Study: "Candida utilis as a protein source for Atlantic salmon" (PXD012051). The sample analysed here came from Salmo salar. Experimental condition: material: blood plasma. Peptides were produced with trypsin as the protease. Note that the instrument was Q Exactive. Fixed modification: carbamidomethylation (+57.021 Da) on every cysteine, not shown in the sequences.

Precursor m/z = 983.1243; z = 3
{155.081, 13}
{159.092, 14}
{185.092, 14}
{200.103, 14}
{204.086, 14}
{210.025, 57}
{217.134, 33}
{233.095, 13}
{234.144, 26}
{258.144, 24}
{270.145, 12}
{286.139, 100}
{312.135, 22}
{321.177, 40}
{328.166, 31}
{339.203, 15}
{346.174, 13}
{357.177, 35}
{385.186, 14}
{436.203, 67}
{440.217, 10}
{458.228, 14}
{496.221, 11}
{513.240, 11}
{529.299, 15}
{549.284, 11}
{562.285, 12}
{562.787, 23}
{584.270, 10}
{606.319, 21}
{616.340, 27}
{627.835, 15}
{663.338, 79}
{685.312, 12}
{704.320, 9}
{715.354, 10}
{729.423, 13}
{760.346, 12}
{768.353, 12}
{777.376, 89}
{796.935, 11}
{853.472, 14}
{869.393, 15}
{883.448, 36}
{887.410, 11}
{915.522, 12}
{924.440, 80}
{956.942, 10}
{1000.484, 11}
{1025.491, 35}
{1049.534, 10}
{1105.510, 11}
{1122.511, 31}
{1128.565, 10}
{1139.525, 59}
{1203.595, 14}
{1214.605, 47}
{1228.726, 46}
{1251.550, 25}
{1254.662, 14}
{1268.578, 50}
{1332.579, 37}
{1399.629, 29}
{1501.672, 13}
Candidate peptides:
1. DGLATSGTTTLQGPFTMENTFNGGIDSSK	99%
Chemical formula: C124H195N33O48S
Mass error: -1.4 ppm
Bond coverage: 16 of 28
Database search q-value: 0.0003
Measured neutral mass: 2946.351 Da
Stretches of unproven order: D1-L3, S6-G13, P14-T16, S28-K29
Identified fragments: 155.081: GP internal | 233.095: TM internal | 234.144: y_2+ | 258.144: a_3+ | 286.139: b_3+ | 321.177: y_3+ | 328.166: PFT-H2O internal | 346.174: PFT internal | 357.177: b_4+ | 436.203: y_4+ | 440.217: b_5-H2O+ | 458.228: b_5+ | 513.240: y_10++ | 549.284: y_5+ | 584.270: b_7-H2O+ | 606.319: y_6+ | 663.338: y_7+ | 685.312: b_8-H2O+ | 760.346: y_8-NH3+ | 777.376: y_8+ | 887.410: b_10-H2O+ | 924.440: y_9+ | 956.942: y_18-NH3++ | 1000.484: b_11-H2O+ | 1025.491: y_10+ | 1122.511: y_11-NH3+ | 1128.565: b_12-H2O+ | 1139.525: y_11+ | 1203.595: b_13+ | 1251.550: y_12-NH3+ | 1268.578: y_12+ | 1399.629: y_13+